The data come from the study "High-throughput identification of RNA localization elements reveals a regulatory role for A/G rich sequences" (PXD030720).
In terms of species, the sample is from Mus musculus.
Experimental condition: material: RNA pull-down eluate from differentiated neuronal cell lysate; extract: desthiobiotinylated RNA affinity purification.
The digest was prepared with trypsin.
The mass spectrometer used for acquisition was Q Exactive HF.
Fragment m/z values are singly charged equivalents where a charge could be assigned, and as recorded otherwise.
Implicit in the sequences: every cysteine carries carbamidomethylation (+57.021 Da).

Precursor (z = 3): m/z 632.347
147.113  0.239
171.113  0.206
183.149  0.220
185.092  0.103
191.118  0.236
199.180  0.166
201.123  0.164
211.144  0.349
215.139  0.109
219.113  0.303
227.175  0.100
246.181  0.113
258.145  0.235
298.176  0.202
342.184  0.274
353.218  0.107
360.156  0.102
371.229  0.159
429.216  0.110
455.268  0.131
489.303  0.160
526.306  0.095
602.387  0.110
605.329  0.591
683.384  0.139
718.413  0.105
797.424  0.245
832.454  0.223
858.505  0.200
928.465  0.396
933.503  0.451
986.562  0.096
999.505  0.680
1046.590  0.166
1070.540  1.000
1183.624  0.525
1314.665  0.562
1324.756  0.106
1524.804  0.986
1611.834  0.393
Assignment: LGISPLMLAAMNGHTAAVK
Estimated confidence: confident, 99%
Modified residues: none
Monoisotopic mass: 1894.0169 Da
Explained intensity: 72%
From protein: Ankyrin repeat domain-containing protein 17 (Ankrd17, Q99NH0)
Fragment matches: y1 = 147.11, b2 = 171.11, PL-28 internal = 183.15, SP internal = 185.09, IS internal = 201.12, PL internal = 211.14, y2 = 246.18, GIS internal = 258.15, ISP internal = 298.18, PLM internal = 342.18, b4-18 = 353.22, b4 = 371.23, SPLM internal = 429.22, PLML internal = 455.27, y5 = 489.30, PLMLA internal = 526.31, y7 = 683.38, y8 = 797.42, y9 = 928.47, y10 = 999.51, y11 = 1070.54, y12 = 1183.62, y13 = 1314.67, y15 = 1524.80, y16 = 1611.83